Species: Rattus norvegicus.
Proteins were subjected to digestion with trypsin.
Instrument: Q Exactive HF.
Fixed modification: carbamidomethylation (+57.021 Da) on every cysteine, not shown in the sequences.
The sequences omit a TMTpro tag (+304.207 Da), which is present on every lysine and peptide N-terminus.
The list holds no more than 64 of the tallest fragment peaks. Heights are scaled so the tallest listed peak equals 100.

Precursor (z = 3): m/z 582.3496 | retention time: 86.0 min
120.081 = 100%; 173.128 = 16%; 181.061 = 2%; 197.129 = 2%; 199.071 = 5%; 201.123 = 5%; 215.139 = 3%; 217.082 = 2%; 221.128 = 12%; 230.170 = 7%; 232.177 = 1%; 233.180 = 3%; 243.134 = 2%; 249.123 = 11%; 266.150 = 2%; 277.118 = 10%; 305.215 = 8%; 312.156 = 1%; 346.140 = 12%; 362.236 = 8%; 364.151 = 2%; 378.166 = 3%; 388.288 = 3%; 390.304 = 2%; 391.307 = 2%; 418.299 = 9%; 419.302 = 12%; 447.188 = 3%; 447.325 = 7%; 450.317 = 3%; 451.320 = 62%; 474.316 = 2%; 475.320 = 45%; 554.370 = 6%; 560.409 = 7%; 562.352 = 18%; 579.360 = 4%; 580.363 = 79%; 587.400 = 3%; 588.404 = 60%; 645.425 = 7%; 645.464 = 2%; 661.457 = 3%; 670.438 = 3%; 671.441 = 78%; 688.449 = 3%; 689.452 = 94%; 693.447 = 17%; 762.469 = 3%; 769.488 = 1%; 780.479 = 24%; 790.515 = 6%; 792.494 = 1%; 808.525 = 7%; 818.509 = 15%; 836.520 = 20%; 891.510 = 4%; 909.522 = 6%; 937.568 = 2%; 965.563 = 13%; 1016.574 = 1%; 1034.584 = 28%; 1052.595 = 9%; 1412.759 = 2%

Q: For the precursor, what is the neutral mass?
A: A neutral mass of 1744.027 Da follows from (m/z − 1.00728) × 3.

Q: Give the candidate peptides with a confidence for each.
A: GLITFESLEK
Estimated confidence: very high, 99%
Alternative assignments: none

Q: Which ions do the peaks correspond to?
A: y(1) at 451.320, y(2) at 580.363, y(3) at 693.447, y(4) at 780.479, y(5) at 909.522, b(1) at 362.236, b(2) at 475.320, b(3) at 588.404, b(4) at 689.452, b(5) at 836.520, b(6) at 965.563, b(7) at 1052.595, y(2)-H2O at 562.352, y(4)-H2O at 762.469, y(5)-H2O at 891.510, b(4)-H2O at 671.441, b(5)-H2O at 818.509, b(7)-H2O at 1034.584, a(2) at 447.325, a(3) at 560.409, a(4) at 661.457, a(5) at 808.525, a(6) at 937.568, int. SL-CO at 173.128, int. IT-H2O at 197.129, int. ES-H2O at 199.071, int. SL at 201.123, int. IT at 215.139, int. ES at 217.082, int. TF-CO at 221.128, int. LE at 243.134, int. TF at 249.123, int. FE at 277.118, int. FES-H2O at 346.140, int. FES at 364.151, int. TFE at 378.166, immonium F at 120.081, intact tag at 305.215

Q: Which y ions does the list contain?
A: y1, y2, y3, y4 and y5.

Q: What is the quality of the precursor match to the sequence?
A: With a calculated m/z of 582.3495, the error comes to +0.1 ppm.

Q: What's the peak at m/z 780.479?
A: m/z 780.479 is identified as y(4), representing the last 4 residues (SLEK), charge 1+.

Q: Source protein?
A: Plasminogen receptor (KT) (Plgrkt, D4ACN8), residues 126 to 135.